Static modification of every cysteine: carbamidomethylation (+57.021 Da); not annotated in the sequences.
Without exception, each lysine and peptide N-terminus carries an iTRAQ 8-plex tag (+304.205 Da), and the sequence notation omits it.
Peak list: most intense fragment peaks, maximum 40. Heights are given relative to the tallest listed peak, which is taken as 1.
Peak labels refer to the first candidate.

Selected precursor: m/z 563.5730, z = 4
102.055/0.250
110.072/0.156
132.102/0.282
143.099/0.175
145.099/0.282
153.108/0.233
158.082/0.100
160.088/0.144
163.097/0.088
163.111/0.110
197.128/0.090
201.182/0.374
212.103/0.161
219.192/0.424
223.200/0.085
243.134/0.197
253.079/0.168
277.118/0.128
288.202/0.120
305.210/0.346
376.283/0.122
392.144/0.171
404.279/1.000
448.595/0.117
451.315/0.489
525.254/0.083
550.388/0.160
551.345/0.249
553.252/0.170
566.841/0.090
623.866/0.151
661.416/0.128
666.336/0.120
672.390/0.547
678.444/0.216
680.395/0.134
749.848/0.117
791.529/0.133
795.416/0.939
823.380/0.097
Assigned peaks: 451.32 = y_1 +K, 550.39 = y_2 +V, 678.44 = y_3 +Q, 791.53 = y_4 +I, 566.84 = y_7(2+) +FGH, 623.87 = y_8(2+) +N, 672.39 = y_9(2+) +P, 448.60 = y_9(3+), 404.28 = b_1 +V, 551.35 = b_2 +F, 680.40 = b_3 +E, 795.42 = b_4 +D, 661.42 = y_3-NH3, 376.28 = a_1, 212.10 = int. PN, 277.12 = int. FE, 392.14 = int. FED, 553.25 = int. PNFGH, 666.34 = int. PNFGHI, 102.06 = imm(E), 110.07 = imm(H), 305.21 = whole tag
Suggested sequence: VFEDLPNFGHIQVK (confidence 99%)
PTMs: only the fixed ones; Precursor error: +0.3 ppm; Intensity explained: 65%; Cleavages seen: 11 of 13; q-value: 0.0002; Neutral mass: 2250.263 Da; Order taken from the database: F8-H10

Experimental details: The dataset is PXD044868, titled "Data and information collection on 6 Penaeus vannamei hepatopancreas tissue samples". The biological source of the sample is Penaeus vannamei. Sample conditions: material: hepatopancreas; treatment: white spot syndrome virus infection; time: 12 h post infection. The protease here was trypsin. MS used: Q Exactive HF.